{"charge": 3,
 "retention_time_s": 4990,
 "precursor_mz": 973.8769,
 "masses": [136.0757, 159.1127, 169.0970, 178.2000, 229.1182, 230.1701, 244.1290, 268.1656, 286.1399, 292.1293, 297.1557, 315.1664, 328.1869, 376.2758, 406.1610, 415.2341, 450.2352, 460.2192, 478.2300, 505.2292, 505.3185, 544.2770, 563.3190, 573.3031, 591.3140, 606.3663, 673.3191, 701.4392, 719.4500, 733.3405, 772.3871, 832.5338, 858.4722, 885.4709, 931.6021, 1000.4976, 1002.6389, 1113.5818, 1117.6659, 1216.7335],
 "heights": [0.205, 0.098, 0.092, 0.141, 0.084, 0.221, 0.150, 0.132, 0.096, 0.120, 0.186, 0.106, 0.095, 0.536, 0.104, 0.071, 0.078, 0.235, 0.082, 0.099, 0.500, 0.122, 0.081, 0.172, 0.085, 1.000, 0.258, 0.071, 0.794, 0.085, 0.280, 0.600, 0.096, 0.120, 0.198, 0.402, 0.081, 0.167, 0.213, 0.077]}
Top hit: SVGAYLPAVFEEVLDLVDAVILTEK(+229.16)
Chance of being right: 0.99
Other contenders: n/a
Mods: a TMT 6/10/11-plex tag on K25
Chemical formula: C133[13C]4H220N27[15N]O41
Matched intensity: 86%
Explained peaks:
mz,ion
136.08,immonium Y
159.11,a2
169.10,b2-H2O
229.12,int EV
230.17,tag ion
244.13,b3
268.17,int PAV
286.14,int VDA
292.13,int GAY
297.16,b4-H2O
315.17,b4
328.19,int VLD
376.28,y1
406.16,int FEE
415.23,int PAVF
450.24,a5
460.22,b5-H2O
478.23,b5
505.23,int VFEE
505.32,y2
544.28,int PAVFE
563.32,a6
573.30,b6-H2O
591.31,b6
606.37,y3
673.32,int PAVFEE
701.44,y4-H2O
719.45,y4
832.53,y5
858.47,b9
931.60,y6
1002.64,y7
1117.67,y8
1216.73,y9

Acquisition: Sample source (organism): Mus musculus. The sample: run type: fraction series; material: liver; genotype: Hlcs floxed; time: 24 h fasted; tmt mix: eGFP-injected control and iCre-injected Hlcs liver knockout; fraction: 10. Digestion: trypsin. How were the spectra acquired? On Orbitrap Fusion Lumos, using HCD.